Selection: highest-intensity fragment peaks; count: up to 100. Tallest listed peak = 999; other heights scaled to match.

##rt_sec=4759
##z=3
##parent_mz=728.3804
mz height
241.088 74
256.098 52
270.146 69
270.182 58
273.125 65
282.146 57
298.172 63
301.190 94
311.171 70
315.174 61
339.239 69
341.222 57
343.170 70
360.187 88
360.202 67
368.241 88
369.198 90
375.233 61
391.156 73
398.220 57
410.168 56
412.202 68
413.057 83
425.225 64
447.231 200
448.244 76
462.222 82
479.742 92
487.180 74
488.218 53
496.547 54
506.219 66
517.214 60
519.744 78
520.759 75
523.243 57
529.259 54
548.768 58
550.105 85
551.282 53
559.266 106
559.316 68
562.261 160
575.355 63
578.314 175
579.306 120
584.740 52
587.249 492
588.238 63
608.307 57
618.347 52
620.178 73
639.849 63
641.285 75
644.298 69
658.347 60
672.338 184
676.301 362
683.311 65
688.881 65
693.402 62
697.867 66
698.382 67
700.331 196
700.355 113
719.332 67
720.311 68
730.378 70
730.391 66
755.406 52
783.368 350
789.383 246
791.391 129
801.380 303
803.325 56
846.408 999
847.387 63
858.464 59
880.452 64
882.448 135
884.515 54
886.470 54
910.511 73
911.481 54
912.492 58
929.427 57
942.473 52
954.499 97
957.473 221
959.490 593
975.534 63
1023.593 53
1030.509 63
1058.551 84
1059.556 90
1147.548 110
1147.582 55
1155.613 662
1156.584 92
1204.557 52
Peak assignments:
360.20 y4
447.23 y5
562.26 y6
676.30 y7
789.38 y8
846.41 y9
959.49 y10
1058.55 y11
1155.61 y12
578.31 y12^2
273.13 b2
587.25 b5
700.33 b6
801.38 b7
957.47 b9
343.17 y4-NH3
942.47 y10-NH3
683.31 b6-NH3
783.37 b7-H2O
882.45 b8-H2O
672.34 a6
270.18 internal VIG
1059.56 y11 M+1
Candidate: [Formyl]-IMDQAITVGAPVIGLNDSGGAR
Est. probability: 75%
Precursor neutral mass: 2182.119 Da

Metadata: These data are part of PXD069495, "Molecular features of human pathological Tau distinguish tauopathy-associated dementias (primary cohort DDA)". Sample origin: Homo sapiens. Digestion protease: trypsin. Which instrument? timsTOF Pro.